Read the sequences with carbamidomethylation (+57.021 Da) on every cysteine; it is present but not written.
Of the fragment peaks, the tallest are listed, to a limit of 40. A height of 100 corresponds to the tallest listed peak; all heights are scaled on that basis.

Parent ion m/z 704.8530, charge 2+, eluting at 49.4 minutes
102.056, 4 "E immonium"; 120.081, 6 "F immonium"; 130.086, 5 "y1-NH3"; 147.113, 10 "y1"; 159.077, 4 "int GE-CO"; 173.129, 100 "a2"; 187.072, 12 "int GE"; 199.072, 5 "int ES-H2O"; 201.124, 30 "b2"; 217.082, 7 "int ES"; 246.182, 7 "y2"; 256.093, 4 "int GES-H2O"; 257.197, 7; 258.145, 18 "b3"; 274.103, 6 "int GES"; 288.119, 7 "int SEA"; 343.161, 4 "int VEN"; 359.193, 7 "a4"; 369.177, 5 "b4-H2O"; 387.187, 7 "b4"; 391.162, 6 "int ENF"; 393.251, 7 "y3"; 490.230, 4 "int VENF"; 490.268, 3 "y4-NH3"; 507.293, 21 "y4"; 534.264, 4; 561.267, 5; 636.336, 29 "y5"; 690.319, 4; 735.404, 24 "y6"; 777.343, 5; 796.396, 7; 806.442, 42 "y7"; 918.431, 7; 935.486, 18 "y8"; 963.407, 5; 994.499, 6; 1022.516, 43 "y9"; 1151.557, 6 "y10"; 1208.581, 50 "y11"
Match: SLGESEAVENFVK - 99%
Modifications: none; Calculated mass: 1407.6882 Da; Backbone bonds with an ion: 11 of 12; Measured neutral mass: 1407.691 Da

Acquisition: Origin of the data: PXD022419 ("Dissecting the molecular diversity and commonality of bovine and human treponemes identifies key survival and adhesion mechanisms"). Proteolysis: trypsin. Instrument used: Q Exactive.